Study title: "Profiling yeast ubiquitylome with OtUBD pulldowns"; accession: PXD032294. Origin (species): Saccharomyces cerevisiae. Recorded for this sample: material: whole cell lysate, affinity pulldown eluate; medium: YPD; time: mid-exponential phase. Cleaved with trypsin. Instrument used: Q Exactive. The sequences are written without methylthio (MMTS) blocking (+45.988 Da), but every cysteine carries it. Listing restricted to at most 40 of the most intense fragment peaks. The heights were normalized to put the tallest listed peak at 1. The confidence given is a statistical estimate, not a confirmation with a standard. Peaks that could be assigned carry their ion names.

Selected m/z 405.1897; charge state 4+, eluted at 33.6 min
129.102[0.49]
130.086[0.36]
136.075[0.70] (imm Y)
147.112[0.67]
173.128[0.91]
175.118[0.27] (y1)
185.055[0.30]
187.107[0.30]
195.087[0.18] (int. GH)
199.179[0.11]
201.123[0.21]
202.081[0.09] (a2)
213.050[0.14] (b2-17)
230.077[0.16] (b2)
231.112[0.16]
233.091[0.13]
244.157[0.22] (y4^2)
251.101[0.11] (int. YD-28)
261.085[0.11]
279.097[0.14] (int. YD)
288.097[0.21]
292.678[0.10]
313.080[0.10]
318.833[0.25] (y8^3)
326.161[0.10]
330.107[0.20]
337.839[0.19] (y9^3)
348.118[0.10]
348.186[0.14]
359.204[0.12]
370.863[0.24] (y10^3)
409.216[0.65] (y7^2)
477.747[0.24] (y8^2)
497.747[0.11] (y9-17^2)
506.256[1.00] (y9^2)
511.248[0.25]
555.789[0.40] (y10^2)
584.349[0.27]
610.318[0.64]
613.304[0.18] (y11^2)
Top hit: DNYDVGHSNEGVRR (99%)
Calculated mass: 1616.7291 Da
Intensity explained: 47%
Cleavages seen: 8 of 13
Neutral mass: 1616.730 Da